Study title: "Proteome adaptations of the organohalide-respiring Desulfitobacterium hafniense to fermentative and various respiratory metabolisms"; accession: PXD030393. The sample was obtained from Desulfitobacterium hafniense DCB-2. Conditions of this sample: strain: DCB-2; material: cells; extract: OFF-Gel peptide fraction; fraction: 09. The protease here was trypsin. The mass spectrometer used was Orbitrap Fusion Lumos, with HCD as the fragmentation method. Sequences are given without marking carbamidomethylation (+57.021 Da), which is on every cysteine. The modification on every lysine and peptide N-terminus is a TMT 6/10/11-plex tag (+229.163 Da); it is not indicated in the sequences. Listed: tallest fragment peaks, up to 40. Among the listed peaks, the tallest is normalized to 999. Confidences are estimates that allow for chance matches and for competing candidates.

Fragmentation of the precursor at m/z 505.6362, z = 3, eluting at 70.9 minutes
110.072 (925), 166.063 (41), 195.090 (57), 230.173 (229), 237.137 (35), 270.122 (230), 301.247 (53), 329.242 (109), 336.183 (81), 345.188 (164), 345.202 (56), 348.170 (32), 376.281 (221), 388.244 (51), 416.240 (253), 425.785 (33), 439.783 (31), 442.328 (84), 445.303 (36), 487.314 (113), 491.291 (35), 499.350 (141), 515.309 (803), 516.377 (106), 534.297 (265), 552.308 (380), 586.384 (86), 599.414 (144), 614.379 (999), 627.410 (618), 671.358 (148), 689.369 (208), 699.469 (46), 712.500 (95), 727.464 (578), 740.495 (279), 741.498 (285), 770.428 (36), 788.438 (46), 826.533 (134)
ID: DAVVLVH(ox)CK - probable
Mods: oxidation on H7 | Elemental formula: C61[13C]8H117N15[15N]2O18S | Organism: Desulfitobacterium hafniense | Precursor neutral mass: 1513.887 Da | Residues the ladder does not order: H7-C8
Fragment matches:
- imm H, 110.072
- whole tag, 230.173
- y(3)(2+), 345.188
- b(1), 345.202
- y(1), 376.281
- a(2), 388.244
- b(2), 416.240
- a(3), 487.314
- b(3), 515.309
- a(4), 586.384
- b(4), 614.379
- y(3)-H2O, 671.358
- y(3), 689.369
- a(5), 699.469
- b(5), 727.464
- y(4)-H2O, 770.428
- y(4), 788.438
- b(6), 826.533